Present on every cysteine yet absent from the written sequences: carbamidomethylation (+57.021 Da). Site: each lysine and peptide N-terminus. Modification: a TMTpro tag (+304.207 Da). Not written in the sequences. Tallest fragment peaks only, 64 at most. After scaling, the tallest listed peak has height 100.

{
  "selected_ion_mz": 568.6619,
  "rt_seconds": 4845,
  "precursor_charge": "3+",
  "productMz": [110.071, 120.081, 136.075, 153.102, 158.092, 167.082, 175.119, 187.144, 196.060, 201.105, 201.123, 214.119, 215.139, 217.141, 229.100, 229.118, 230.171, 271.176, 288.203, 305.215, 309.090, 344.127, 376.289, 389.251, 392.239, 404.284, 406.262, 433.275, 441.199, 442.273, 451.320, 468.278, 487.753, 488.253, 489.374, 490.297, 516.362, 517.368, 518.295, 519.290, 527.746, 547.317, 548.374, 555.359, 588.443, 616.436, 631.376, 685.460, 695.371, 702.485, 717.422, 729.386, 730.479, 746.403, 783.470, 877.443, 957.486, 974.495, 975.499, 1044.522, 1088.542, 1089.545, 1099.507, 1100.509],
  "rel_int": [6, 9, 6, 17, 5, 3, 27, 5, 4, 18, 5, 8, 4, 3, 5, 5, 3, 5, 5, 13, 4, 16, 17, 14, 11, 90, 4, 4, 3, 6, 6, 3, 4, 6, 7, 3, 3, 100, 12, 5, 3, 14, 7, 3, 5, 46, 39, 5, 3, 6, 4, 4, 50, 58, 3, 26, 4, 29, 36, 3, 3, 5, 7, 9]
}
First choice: VIVNPMDLETIR [almost certain]
Mods: only the fixed ones
Mass error: +1.5 ppm
Share of listed intensity explained: 79%
Bonds covered: 11 of 11
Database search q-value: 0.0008
Precursor neutral mass: 1702.964 Da
Explained peaks: y1-NH3 = 158.092, y1 = 175.119, internal-TI-CO = 187.144, internal-PM-CO = 201.105, internal-DL-CO = 201.123, internal-VN = 214.119, internal-TI = 215.139, internal-PM = 229.100, internal-DL = 229.118, y2-NH3 = 271.176, y2 = 288.203, intact tag = 305.215, internal-PMD = 344.127, a1 = 376.289, y3 = 389.251, b1 = 404.284, y8^2 = 487.753, a2 = 489.374, b2 = 517.368, y4 = 518.295, a3 = 588.443, b3 = 616.436, y5 = 631.376, a4 = 702.485, b4 = 730.479, y6 = 746.403, y7 = 877.443, y8 = 974.495, y8 isotope = 975.499, y9 = 1088.542

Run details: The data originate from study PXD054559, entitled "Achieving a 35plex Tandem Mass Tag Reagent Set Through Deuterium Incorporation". organism=Homo sapiens. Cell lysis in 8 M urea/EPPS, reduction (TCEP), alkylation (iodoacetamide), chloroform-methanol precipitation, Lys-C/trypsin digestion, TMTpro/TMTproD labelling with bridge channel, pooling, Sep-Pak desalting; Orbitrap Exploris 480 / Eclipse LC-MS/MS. Sample details: material: cells. Digested with trypsin. The method of fragmentation was HCD.